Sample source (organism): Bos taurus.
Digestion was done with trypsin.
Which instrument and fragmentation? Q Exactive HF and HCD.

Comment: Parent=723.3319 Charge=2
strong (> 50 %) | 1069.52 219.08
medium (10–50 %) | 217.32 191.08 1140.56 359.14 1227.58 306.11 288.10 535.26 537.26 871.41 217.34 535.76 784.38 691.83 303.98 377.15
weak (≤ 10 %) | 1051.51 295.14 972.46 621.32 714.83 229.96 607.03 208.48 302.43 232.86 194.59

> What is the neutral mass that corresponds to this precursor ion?
1444.649 Da = 2 × (m/z − 1.00728).

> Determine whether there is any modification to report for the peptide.
Yes; oxidation on M1.

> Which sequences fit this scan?
1) M(ox)ASAPTSYGNTTTK 0.99

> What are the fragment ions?
y10+ = 1069.52, b2+ = 219.08, a2+ = 191.08, y11+ = 1140.56, b4-H2O+ = 359.14, y12+ = 1227.58, b3+ = 306.11, b3-H2O+ = 288.10, y10++ = 535.26, y8+ = 871.41, y7+ = 784.38, b4+ = 377.15, y10-H2O+ = 1051.51, y9+ = 972.46, y6+ = 621.32

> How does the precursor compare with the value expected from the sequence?
Theoretical m/z = 723.3325, thus error = -0.8 ppm.